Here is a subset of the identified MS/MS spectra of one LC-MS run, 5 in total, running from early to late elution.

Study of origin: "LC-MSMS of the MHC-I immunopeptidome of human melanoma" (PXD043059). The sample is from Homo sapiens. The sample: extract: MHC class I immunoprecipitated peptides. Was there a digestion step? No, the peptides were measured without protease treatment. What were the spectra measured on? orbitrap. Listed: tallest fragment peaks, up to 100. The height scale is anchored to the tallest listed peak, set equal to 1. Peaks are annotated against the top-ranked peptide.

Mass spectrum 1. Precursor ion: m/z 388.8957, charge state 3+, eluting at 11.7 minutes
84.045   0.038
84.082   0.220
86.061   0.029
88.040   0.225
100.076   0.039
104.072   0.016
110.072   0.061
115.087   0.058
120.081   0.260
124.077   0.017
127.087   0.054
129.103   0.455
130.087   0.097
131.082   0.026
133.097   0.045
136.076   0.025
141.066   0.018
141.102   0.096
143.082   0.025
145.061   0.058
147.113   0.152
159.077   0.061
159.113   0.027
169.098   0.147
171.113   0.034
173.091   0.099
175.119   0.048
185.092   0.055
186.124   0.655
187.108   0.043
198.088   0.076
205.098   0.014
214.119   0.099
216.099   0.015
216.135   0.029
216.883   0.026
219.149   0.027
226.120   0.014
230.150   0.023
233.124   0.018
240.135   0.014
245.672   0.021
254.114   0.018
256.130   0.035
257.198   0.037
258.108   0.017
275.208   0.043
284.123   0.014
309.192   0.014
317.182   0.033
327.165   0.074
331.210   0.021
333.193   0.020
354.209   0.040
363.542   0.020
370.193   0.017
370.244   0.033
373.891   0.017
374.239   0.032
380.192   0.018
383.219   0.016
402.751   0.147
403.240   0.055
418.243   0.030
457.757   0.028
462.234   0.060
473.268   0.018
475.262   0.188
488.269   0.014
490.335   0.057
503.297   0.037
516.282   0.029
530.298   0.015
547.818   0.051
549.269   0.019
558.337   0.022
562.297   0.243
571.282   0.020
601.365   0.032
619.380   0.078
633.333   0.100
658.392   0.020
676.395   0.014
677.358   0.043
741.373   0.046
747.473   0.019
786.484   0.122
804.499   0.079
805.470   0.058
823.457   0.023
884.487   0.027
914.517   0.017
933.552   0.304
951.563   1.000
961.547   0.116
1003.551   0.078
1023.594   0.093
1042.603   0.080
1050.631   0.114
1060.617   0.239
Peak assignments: {"147.113": "y(1)", "275.208": "y(2)", "490.335": "y(4)", "245.672": "y(4)++", "619.380": "y(5)", "747.473": "y(6)", "374.239": "y(6)++", "804.499": "y(7)", "402.751": "y(7)++", "951.563": "y(8)", "1050.631": "y(9)", "214.119": "b(2)", "129.103": "y(1)-H2O", "130.087": "y(1)-NH3", "257.198": "y(2)-H2O", "601.365": "y(5)-H2O", "786.484": "y(7)-H2O", "933.552": "y(8)-H2O", "186.124": "a(2)", "333.193": "a(3)", "383.219": "parent-NH3+++", "205.098": "int. FG", "216.135": "int. SK", "462.234": "int. FGKE", "84.045": "imm E-H2O", "84.082": "imm K-NH3", "120.081": "imm F"}
Top hit: NVFGKESKKK (99%)
Calculated mass: 1163.6663 Da

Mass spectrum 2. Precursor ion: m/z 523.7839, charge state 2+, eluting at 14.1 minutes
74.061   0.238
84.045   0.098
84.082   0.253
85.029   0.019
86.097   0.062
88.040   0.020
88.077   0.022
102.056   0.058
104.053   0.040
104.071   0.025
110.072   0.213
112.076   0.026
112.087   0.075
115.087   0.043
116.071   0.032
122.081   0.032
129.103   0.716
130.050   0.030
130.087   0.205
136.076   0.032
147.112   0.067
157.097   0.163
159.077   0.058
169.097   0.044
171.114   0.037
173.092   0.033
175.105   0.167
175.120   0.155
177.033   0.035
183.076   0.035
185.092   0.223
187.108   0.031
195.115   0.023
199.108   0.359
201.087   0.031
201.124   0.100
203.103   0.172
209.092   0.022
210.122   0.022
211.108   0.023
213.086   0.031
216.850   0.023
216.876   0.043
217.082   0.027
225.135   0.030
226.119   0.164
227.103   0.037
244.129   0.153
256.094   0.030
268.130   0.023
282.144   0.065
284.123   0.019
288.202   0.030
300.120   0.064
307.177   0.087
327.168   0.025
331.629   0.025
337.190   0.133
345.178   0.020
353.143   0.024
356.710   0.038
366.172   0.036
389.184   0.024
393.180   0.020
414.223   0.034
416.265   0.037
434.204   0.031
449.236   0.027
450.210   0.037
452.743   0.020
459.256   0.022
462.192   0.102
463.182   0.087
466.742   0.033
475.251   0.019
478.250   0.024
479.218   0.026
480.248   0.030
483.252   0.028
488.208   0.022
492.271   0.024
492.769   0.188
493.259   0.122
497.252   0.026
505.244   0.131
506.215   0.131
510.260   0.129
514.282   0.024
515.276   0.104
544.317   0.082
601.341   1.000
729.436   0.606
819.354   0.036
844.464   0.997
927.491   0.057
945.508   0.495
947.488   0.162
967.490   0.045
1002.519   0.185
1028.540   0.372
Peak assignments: {"175.120": "y(1)", "288.202": "y(2)", "416.265": "y(3)", "544.317": "y(4)", "601.341": "y(5)", "729.436": "y(6)", "844.464": "y(7)", "945.508": "y(8)", "203.103": "b(2)", "356.710": "y(6)-NH3++", "414.223": "y(7)-NH3++", "927.491": "y(8)-H2O", "185.092": "b(2)-H2O", "300.120": "b(3)-H2O", "74.061": "a(1)", "175.105": "a(2)", "515.276": "parent-NH3++", "217.082": "int. TD", "244.129": "int. DK", "327.168": "int. TDK-H2O", "345.178": "int. TDK", "84.045": "imm Q-NH3", "84.082": "imm K-NH3", "86.097": "imm L/I", "88.040": "imm D", "112.087": "imm R-NH3"}
Top hit: TTDKGQQLR (99%)
Calculated mass: 1045.5516 Da

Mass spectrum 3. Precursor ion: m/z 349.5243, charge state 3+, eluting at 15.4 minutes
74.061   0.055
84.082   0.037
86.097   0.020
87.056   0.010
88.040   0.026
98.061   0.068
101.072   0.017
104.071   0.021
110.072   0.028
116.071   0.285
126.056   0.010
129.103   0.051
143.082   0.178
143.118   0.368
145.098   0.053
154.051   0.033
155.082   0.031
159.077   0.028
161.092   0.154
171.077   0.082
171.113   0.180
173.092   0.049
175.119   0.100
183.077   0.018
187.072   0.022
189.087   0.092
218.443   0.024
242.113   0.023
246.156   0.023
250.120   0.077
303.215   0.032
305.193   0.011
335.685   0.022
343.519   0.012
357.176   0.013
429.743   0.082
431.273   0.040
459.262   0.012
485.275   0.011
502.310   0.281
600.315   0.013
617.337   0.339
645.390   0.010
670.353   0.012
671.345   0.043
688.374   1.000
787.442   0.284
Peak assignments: {"175.119": "y(1)", "303.215": "y(2)", "431.273": "y(3)", "502.310": "y(4)", "617.337": "y(5)", "688.374": "y(6)", "787.442": "y(7)", "429.743": "y(8)++", "189.087": "b(2)", "600.315": "y(5)-NH3", "671.345": "y(6)-NH3", "335.685": "y(6)-H2O++", "171.077": "b(2)-H2O", "242.113": "b(3)-H2O", "161.092": "a(2)", "343.519": "parent-H2O+++", "143.118": "int. AV-CO", "145.098": "int. TA-CO", "155.082": "int. TA-H2O", "159.077": "int. AD-CO", "171.113": "int. AV", "173.092": "int. TA", "187.072": "int. AD", "357.176": "int. AVAD", "74.061": "imm T", "84.082": "imm K-NH3", "88.040": "imm D", "101.072": "imm Q"}
Top hit: STAVADAQKR (99%)
Calculated mass: 1045.5516 Da

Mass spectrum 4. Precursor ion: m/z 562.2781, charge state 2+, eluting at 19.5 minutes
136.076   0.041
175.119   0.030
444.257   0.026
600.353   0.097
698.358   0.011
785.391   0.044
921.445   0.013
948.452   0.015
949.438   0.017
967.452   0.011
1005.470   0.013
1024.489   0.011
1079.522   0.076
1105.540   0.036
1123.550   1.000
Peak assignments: {"175.119": "y(1)", "444.257": "y(4)", "600.353": "y(5)", "949.438": "b(9)", "698.358": "y(6)-NH3", "785.391": "y(7)-NH3", "948.452": "y(8)-NH3", "1005.470": "y(9)-NH3", "921.445": "a(9)", "1123.550": "parent", "136.076": "imm Y"}
Top hit: TGYSDRPTAR (90%)
Calculated mass: 1122.5418 Da

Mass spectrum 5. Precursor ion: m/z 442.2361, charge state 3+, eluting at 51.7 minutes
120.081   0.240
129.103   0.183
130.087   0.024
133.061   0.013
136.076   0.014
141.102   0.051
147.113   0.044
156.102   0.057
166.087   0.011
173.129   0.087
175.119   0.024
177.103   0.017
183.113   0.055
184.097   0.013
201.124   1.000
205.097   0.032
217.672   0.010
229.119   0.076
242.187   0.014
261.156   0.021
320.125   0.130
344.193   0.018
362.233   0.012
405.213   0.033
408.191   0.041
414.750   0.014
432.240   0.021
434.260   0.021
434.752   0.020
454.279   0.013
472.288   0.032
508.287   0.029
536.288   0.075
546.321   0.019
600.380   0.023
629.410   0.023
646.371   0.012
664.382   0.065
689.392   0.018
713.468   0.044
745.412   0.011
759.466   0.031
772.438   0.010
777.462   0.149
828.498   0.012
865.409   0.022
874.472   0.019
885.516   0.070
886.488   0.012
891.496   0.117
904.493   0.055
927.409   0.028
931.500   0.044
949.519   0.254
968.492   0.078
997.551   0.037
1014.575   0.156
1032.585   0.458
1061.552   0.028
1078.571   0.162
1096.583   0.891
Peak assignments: {"147.113": "y(1)", "261.156": "y(2)", "408.191": "y(3)", "536.288": "y(4)", "664.382": "y(5)", "777.462": "y(6)", "949.519": "y(8)", "1096.583": "y(9)", "229.119": "b(2)", "129.103": "y(1)-H2O", "130.087": "y(1)-NH3", "344.193": "y(3)-CH4SO", "472.288": "y(4)-CH4SO", "600.380": "y(5)-CH4SO", "713.468": "y(6)-CH4SO", "828.498": "y(7)-CH4SO", "885.516": "y(8)-CH4SO", "931.500": "y(8)-H2O", "1032.585": "y(9)-CH4SO", "1078.571": "y(9)-H2O", "201.124": "a(2)", "177.103": "int. FG-CO", "205.097": "int. FG", "242.187": "int. LK", "320.125": "int. FGD", "120.081": "imm F"}
Top hit: DIFGDLKKM[Oxidation]NK (99%)
Calculated mass: 1323.6857 Da